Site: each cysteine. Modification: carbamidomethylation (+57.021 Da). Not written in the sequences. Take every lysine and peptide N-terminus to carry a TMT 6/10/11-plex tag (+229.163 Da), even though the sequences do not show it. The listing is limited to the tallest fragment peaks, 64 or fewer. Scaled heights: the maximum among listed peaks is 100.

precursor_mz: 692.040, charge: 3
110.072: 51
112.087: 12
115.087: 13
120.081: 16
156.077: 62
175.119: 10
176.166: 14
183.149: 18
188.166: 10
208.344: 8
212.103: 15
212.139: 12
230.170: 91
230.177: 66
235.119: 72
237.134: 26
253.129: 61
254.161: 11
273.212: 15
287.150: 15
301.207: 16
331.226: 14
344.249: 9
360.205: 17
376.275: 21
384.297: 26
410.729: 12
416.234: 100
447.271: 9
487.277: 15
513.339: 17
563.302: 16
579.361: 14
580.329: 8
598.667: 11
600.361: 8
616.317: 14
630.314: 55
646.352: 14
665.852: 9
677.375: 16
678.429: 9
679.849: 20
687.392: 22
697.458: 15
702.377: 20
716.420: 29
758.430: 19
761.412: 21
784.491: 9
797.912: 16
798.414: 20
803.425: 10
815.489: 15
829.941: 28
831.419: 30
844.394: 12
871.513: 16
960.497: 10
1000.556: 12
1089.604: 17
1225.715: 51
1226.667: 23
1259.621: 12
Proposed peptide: ADFREPNAEVPRPIPH [almost certain]
Formula: C90[13C]4H145N26[15N]O26; Theoretical neutral mass: 2073.0959 Da; Explained intensity: 57%; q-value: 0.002; Protein's organism: Homo sapiens
Annotation:
416.234 b2
230.170 whole tag
235.119 y2-H2O
156.077 y1
253.129 y2
630.314 b9++
110.072 immonium H
831.419 b5-NH3
716.420 y6
829.941 y14++
1226.667 y11
679.849 b10++
702.377 b4-NH3
798.414 b12-NH3++ 13C
360.205 b4++
797.912 b12-NH3++
563.302 b3
120.081 immonium F
301.207 b1
212.103 int PN
815.489 y7
273.212 a1
112.087 immonium R-NH3
1259.621 b9
254.161 int PR

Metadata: The specimen is from Homo sapiens. Sample details: run type: fraction series; material: cells; fraction: 3. Proteolysis: trypsin. For these measurements the instrument was Q Exactive HF and fragmentation was done by HCD.